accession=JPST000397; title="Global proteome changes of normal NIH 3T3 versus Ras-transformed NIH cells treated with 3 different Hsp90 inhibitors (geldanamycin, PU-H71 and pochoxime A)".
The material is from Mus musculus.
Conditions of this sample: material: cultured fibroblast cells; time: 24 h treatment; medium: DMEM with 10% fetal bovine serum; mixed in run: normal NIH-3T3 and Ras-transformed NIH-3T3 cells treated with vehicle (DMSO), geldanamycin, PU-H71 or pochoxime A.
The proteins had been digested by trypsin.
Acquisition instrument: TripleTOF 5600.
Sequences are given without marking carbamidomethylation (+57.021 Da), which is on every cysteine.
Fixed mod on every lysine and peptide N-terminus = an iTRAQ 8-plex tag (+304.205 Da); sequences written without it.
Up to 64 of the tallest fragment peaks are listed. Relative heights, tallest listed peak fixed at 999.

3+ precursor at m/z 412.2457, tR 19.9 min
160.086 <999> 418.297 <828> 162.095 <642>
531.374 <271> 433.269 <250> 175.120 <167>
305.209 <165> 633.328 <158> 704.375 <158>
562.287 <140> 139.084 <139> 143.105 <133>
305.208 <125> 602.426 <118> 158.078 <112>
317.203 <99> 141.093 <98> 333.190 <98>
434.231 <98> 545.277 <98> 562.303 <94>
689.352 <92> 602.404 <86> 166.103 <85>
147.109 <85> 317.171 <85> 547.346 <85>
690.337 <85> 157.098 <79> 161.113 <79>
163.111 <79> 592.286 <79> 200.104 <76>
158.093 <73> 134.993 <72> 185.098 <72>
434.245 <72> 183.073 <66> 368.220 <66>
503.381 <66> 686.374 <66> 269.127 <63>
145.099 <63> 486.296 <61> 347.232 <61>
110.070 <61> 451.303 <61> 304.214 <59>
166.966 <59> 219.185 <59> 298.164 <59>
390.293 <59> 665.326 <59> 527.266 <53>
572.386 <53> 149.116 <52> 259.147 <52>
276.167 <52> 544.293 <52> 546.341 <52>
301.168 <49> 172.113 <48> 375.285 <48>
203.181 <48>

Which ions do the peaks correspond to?
y1+ (175.120), y2+ (276.167), y3+ (333.190), y4+ (434.231), y5+ (562.287), y6+ (633.328), y6++ (317.171), y7+ (704.375), b1+ (418.297), b2+ (531.374), b3+ (602.426), y1-NH3+ (158.093), y5-H2O+ (544.293), y5-NH3+ (545.277), a2+ (503.381)

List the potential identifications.
LIAAQTGTR
Estimated confidence: 90%
Other candidates: none close

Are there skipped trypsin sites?
No.

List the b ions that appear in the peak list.
b1, b2 and b3.

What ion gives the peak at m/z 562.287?
m/z 562.287 is assigned as y5+, that is, the last 5 residues (QTGTR), charge 1+.

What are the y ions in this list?
y1, y2, y3, y4, y5, y6 and y7.